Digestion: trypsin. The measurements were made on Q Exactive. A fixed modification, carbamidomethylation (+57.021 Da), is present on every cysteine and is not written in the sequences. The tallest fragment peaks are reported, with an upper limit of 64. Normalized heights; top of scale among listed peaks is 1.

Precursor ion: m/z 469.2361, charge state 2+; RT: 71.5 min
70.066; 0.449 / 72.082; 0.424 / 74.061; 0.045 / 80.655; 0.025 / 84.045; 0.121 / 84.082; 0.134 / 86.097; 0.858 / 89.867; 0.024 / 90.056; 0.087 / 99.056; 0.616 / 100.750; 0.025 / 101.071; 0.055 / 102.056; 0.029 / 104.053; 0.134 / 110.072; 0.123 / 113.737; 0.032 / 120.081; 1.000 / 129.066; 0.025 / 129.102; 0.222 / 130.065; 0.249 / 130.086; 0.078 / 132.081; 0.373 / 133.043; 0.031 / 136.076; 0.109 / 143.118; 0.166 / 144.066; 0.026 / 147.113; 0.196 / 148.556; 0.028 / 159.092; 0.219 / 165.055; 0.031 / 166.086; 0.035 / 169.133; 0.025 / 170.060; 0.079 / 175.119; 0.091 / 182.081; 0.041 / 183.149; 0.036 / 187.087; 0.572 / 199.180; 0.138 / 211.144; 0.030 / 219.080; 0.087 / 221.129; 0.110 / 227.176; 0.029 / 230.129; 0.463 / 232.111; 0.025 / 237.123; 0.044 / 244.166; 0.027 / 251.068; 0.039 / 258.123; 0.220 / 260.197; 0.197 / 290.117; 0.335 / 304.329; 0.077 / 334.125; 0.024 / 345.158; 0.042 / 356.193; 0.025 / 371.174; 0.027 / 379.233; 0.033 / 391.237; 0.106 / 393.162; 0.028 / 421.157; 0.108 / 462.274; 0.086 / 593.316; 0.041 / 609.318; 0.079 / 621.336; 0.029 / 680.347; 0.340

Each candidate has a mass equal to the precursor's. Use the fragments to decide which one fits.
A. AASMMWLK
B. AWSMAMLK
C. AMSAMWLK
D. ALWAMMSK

B; AWSMAMLK. b and y ions with a match: 2 for A, 8 for B, 3 for C and 1 for D.

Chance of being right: 99%
Explained peaks: 86.10 (Imm-L/I), 230.13 (a2), 680.35 (y6), 290.12 (int SMA), 129.10 (y1-18), 258.12 (b2), 159.09 (Imm-W), 260.20 (y2), 147.11 (y1), 84.08 (Imm-K-17), 104.05 (Imm-M), 421.16 (int SMAM), 391.24 (y3), 462.27 (y4), 130.09 (y1-17), 345.16 (b3), 593.32 (y5), 334.13 (int MAM)